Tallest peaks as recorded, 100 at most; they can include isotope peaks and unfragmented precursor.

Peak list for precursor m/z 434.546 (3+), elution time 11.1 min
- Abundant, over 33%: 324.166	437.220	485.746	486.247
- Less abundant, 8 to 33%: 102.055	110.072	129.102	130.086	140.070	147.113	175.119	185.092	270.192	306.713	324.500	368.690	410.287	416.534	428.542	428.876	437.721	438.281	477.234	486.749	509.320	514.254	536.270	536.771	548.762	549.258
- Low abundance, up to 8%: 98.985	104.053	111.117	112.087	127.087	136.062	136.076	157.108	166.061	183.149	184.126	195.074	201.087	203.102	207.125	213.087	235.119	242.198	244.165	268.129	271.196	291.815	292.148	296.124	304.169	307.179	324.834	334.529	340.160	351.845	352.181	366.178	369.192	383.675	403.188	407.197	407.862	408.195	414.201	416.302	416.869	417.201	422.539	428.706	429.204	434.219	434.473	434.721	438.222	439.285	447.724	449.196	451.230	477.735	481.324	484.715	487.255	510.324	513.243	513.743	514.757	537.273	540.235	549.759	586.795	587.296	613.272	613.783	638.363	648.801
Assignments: 175.119 (y(1) +R); 451.230 (y(3) +FE); 304.169 (y(4)²⁺ +R); 368.690 (y(5)²⁺ +E); 437.220 (y(6)²⁺ +H); 485.746 (y(7)²⁺ +P); 324.166 (y(7)³⁺); 536.270 (y(8)²⁺ +T); 586.795 (y(9)²⁺ +T); 157.108 (y(1)-H2O); 428.706 (y(6)-NH3²⁺); 477.234 (y(7)-NH3²⁺); 213.087 (b(2)-H2O); 102.055 (a(1)); 203.102 (a(2)); 428.542 (precursor-H2O³⁺); 110.072 (immonium H); 112.087 (immonium R-NH3); 324.500 (y(7)³⁺ isotope); 324.834 (y(7)³⁺ 2nd isotope); 369.192 (y(5)²⁺ isotope); 428.876 (precursor-H2O³⁺ isotope); 429.204 (y(6)-NH3²⁺ isotope); 437.721 (y(6)²⁺ isotope); 438.222 (y(6)²⁺ 2nd isotope); 477.735 (y(7)-NH3²⁺ isotope); 486.247 (y(7)²⁺ isotope); 486.749 (y(7)²⁺ 2nd isotope); 536.771 (y(8)²⁺ isotope); 537.273 (y(8)²⁺ 2nd isotope); 587.296 (y(9)²⁺ isotope)
Putative IDs:
#1 ETTPHERFER (confidence 99%)
Mods: none; Calculated monoisotopic mass: 1300.6160 Da; Bonds covered: 8 of 9; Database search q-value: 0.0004

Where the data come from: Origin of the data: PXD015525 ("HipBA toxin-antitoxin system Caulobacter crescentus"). Sampled organism(s): Caulobacter vibrioides NA1000. Conditions of this sample: strain: NA1000; material: cells; genotype: wild type; time: exponential phase; medium: PYE; extract: SCX fraction, IMAC phosphopeptide enrichment. Proteins were cut into peptides with trypsin. Instrument: Q Exactive; fragmentation: HCD.